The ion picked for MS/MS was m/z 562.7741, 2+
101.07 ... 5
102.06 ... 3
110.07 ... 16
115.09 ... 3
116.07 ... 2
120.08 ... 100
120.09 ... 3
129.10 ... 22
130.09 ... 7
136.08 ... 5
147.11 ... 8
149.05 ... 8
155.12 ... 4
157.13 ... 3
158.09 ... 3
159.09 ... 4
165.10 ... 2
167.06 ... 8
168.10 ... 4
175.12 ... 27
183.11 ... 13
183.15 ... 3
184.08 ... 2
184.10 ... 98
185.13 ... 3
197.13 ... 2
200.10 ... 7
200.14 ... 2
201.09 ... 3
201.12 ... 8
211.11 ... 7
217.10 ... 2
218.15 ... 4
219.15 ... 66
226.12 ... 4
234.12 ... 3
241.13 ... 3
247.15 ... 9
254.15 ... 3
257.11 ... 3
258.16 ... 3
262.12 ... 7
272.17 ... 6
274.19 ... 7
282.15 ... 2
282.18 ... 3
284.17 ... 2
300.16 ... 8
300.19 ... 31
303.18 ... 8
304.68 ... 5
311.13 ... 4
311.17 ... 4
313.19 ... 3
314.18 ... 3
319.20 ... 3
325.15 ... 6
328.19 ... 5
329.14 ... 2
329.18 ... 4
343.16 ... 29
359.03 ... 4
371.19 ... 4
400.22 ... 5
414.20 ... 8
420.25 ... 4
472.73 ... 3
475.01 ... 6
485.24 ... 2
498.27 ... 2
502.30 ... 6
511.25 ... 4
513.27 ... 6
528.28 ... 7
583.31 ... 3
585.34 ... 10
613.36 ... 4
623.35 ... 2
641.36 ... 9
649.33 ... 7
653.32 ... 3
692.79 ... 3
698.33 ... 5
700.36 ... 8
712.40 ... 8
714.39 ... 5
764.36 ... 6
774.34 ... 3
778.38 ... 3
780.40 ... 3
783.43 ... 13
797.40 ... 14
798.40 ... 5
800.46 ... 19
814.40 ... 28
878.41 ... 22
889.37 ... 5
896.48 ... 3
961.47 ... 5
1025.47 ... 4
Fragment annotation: 175.12 (y1) | 274.19 (y2) | 502.30 (y3) | 649.33 (y4) | 764.36 (y5) | 878.41 (y6) | 1025.47 (y7) | 158.09 (y1-NH3) | 585.34 (y4-CH4SO) | 700.36 (y5-CH4SO) | 814.40 (y6-CH4SO) | 961.47 (y7-CH4SO) | 219.15 (a2) | 120.08 (immonium F)
Rank 1: VFNDM(ox)K(succ)VR
Match probability: 0.99
Close rivals: none found
Calculated mass: 1123.5332 Da
Error: +0.4 ppm
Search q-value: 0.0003

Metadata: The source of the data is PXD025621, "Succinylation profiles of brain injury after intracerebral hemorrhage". Sampled organism(s): Mus musculus. Proteins were cut into peptides with trypsin. Instrument: Q Exactive HF, HCD.